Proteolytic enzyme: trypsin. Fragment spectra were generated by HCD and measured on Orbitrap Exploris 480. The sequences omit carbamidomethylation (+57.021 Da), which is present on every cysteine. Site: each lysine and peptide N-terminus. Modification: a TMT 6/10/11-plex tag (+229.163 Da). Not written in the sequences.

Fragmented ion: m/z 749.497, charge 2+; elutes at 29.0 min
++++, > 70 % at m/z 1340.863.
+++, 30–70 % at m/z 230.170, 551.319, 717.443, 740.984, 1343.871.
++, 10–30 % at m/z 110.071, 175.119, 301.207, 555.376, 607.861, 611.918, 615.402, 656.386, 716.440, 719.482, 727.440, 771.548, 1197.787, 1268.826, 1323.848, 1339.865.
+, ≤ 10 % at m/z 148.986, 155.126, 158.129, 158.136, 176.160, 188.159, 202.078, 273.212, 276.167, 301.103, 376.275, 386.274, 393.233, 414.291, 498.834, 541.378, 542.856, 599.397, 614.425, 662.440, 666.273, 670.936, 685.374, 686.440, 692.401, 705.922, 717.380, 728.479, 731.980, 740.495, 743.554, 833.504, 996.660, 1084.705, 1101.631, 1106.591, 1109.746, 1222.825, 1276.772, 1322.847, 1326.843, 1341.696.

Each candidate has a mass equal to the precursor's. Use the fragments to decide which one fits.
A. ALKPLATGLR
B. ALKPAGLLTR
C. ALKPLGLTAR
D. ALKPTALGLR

Result: B, ALKPAGLLTR. b and y ions with a match: 10 for A, 17 for B, 10 for C and 10 for D.

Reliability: 99%
Explained peaks: 175.119 -> y1, 230.170 -> cleaved tag, 273.212 -> a1, 276.167 -> y2, 301.207 -> b1, 414.291 -> b2, 498.834 -> b6++, 542.856 -> y8++, 555.376 -> b7++, 599.397 -> y9++, 611.918 -> b8++, 662.440 -> b9++, 727.440 -> y7, 740.495 -> precursor-H2O++, 740.984 -> precursor-NH3++, 743.554 -> a3, 771.548 -> b3, 996.660 -> b6, 1084.705 -> y8, 1109.746 -> b7, 1197.787 -> y9, 1222.825 -> b8